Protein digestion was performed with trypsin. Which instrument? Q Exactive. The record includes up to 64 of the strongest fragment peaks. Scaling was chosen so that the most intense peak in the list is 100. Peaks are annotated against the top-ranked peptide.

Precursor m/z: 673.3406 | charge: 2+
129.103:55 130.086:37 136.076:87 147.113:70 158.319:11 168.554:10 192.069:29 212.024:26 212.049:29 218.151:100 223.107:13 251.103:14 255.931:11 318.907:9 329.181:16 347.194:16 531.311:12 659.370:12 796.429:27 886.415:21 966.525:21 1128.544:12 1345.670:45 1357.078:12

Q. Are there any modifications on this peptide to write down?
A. No modification to report.

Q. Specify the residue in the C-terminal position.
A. It is lysine (K).

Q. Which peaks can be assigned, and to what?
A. y1+ +K at 147.113 | y2+ +A at 218.151 | y3+ +E at 347.194 | y5+ +AI at 531.311 | y6+ +Q at 659.370 | y7+ +H at 796.429 | y9+ +GL at 966.525 | b2+ +YS at 251.103 | b8+ at 886.415 | b10+ +IE at 1128.544 | y1-H2O+ at 129.103 | y1-NH3+ at 130.086 | y3-H2O+ at 329.181 | a2+ at 223.107 | precursor+ at 1345.670 | Y immonium at 136.076

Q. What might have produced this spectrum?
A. YSEGLHQAIEAK
Match confidence: 99%